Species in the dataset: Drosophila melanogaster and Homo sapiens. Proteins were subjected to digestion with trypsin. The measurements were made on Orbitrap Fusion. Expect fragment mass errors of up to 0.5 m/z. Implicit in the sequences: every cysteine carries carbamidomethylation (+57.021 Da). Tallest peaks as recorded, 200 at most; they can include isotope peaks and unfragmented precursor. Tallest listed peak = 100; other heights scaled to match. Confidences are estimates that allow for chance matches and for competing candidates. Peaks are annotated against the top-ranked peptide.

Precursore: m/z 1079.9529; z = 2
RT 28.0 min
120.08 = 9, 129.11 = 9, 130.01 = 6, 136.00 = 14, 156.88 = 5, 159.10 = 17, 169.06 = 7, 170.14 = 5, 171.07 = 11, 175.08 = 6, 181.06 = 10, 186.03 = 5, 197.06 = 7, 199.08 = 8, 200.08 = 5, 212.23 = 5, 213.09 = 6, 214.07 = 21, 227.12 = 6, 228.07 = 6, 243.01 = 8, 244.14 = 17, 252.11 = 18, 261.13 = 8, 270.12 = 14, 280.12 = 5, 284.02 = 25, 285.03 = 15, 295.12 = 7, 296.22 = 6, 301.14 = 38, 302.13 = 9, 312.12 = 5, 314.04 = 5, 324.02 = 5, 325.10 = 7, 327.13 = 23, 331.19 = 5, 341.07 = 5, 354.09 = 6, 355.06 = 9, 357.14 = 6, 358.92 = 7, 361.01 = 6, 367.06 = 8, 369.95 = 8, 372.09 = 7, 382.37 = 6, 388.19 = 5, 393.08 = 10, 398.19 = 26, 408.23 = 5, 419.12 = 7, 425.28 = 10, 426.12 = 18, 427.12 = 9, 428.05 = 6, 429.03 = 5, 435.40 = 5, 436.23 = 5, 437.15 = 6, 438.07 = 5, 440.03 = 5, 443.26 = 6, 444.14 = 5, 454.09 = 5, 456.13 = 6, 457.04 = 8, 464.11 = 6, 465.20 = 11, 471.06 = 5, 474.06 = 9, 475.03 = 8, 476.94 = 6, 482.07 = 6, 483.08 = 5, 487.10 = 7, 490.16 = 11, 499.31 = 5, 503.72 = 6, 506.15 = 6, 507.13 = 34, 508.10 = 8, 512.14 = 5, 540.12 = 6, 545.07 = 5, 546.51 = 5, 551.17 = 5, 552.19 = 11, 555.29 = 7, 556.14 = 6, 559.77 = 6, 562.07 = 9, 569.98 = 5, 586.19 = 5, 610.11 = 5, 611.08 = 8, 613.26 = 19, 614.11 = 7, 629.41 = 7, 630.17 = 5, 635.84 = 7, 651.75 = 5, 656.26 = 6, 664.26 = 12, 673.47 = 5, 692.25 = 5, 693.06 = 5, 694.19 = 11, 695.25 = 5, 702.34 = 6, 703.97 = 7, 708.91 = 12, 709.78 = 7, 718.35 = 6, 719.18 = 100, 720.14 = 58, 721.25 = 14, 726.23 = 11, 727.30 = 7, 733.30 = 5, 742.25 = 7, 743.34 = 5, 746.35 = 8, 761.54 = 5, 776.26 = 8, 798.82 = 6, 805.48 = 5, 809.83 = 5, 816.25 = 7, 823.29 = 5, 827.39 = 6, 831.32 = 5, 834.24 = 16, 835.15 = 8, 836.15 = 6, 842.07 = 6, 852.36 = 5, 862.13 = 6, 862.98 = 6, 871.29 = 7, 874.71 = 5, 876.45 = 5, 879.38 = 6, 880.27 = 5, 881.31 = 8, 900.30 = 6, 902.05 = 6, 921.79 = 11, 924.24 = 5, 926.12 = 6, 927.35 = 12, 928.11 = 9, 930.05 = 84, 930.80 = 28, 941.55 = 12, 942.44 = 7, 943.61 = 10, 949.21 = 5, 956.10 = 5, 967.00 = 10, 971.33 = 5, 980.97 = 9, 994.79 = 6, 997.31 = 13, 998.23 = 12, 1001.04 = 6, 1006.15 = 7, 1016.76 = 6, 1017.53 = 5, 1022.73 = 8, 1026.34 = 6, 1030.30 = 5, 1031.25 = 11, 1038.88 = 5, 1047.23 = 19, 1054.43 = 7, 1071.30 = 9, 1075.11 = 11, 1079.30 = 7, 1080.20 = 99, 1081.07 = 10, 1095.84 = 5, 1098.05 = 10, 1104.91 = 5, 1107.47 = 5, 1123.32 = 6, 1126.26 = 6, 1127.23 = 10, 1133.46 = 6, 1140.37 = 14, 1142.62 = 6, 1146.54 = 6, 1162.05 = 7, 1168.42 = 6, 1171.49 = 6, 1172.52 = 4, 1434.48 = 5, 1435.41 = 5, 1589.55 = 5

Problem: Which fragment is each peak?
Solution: 175.08 y1 +R, 393.08 y3 +SM, 507.13 y4 +N, 719.18 y6 +PD, 834.24 y7 +D, 997.31 y8 +Y, 1589.55 y13, 881.31 y15++ +TA, 930.05 y16++ +P, 301.14 b2 +WN, 398.19 b3 +P, 726.23 b7, 490.16 y4-NH3, 816.25 y7-H2O, 284.02 b2-NH3, 482.07 b4-NH3, 552.19 b5-H2O, 610.11 b6-NH3, 120.08 imm(F), 136.00 imm(Y), 508.10 y4 isotope, 720.14 y6 isotope, 835.15 y7 isotope

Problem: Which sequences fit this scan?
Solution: WNPTAGVCFEYDPDNSMR
Confidence in the match: 0.99
Other possibilities: none in contention

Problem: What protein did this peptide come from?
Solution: DNA-directed RNA polymerase II subunit RPB3 (Polr2C, O97183, Drosophila melanogaster), residues 177 to 194.

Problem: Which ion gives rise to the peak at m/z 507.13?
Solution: m/z 507.13 is identified as y4, representing the last 4 residues (NSMR), charge 1+.